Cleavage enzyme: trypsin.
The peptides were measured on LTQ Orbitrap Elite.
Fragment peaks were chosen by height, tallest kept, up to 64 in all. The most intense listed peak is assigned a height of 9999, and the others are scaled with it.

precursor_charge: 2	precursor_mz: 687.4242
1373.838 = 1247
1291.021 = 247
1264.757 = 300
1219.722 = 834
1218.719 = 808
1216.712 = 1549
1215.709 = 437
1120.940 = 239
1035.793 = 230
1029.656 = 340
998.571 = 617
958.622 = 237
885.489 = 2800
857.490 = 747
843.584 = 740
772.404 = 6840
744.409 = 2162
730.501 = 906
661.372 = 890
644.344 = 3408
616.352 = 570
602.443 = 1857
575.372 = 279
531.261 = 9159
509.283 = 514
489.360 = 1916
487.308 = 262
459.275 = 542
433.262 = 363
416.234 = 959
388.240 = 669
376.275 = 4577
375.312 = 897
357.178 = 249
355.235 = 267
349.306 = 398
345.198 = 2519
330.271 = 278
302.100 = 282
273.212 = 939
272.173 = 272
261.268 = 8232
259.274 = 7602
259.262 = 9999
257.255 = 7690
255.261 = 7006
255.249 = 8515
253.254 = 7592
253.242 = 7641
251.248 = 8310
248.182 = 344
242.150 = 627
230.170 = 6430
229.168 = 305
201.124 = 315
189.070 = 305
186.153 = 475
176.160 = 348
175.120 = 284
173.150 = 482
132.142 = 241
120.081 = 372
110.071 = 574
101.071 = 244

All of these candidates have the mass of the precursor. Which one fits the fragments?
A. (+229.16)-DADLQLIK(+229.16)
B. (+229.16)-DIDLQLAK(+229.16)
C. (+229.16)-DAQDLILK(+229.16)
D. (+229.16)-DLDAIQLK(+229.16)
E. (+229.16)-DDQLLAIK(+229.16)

The answer is (+229.16)-DADLQLIK(+229.16), option A.

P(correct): 99%
Annotated peaks: immonium Q 101.071; tag ion 230.170; b1 345.198; internal LQL 355.235; internal DLQ 357.178; y1 376.275; a2 388.240; b2 416.234; y2 489.360; b3 531.261; y3 602.443; a4 616.352; b4 644.344; y4 730.501; a5 744.409; b5 772.404; y5 843.584; a6 857.490; b6 885.489; y6 958.622; b7 998.571; y7 1029.656; precursor 1373.838